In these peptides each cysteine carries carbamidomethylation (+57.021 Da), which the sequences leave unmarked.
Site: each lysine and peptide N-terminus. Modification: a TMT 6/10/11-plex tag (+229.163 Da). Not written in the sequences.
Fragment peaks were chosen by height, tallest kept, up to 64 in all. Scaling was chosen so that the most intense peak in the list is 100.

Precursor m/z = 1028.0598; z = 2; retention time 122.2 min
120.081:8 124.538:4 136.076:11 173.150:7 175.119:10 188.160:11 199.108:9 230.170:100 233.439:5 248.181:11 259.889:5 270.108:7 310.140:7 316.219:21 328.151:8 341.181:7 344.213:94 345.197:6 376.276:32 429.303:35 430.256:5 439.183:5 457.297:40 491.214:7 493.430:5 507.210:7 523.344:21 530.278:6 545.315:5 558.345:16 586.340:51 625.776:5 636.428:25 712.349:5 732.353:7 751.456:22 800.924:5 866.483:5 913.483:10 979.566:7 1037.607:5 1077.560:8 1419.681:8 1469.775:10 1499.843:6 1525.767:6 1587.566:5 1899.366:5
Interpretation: NIEPTEYIDDLFK (very high, 99%)
Modified residues: only the fixed ones
Elemental formula: C89[13C]8H149N17[15N]2O29
Matched intensity: 78%
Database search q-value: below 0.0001
Observed mass: 2054.105 Da
Annotated peaks:
230.170,whole tag
344.213,b1
586.340,b3
457.297,b2
429.303,a2
376.276,y1
636.428,y3
751.456,y4
523.344,y2
316.219,a1
558.345,a3
136.076,immonium Y
1469.775,y10
913.483,b6
199.108,internal-PT
120.081,immonium F
328.151,internal-EPT
1419.681,b10
507.210,internal-YIDD
310.140,internal-EPT-18
979.566,y6
491.214,internal-PTEY
866.483,y5

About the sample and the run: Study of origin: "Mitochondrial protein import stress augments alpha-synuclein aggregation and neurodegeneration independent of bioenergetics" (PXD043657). The sample is from Mus musculus. Recorded for this sample: material: spinal cord, Triton X-100 insoluble fraction; extract: 0.5% Triton X-100 insoluble fraction. Digestion: trypsin. Measurements were performed with Orbitrap Fusion Lumos as the instrument.